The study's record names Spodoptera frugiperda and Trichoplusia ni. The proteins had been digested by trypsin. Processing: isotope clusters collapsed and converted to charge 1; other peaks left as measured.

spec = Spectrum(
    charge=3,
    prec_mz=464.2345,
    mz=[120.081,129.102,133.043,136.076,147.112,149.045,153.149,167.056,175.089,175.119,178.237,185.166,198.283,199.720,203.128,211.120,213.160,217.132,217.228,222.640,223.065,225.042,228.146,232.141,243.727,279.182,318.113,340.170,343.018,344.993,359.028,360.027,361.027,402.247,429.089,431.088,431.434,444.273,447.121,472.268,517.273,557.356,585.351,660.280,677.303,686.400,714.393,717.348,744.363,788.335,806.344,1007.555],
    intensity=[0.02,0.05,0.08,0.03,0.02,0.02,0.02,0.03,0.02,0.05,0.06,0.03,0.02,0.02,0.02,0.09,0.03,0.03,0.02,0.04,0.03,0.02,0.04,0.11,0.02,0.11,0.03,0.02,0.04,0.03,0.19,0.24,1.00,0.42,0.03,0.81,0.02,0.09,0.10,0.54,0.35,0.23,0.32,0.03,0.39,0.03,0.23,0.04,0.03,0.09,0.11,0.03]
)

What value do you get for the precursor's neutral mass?
Multiplying (m/z − 1.00728) by 3 gives a neutral mass of 1389.682 Da.

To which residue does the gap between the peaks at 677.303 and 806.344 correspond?
A gap of 129.041 fits glutamate (E), residue mass 129.043.

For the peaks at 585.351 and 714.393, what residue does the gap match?
Measured gap 129.042 versus residue mass 129.043: a match to glutamate (E).

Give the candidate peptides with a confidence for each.
ARPFIEC(+57.02)N(+0.98)GLGR
Confidence: very strong, 99%

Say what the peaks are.
imm F at 120.08, imm C(cam) at 133.04, y1 at 175.12, b2-NH3 at 211.12, b2 at 228.15, y2 at 232.14, y4 at 402.25, a4 at 444.27, b4 at 472.27, y5 at 517.27, a5 at 557.36, b5 at 585.35, y6-NH3 at 660.28, y6 at 677.30, a6 at 686.40, b6 at 714.39, y7-H2O at 788.34, y7 at 806.34

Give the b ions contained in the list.
b2, b4, b5 and b6.

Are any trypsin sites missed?
Zero missed sites.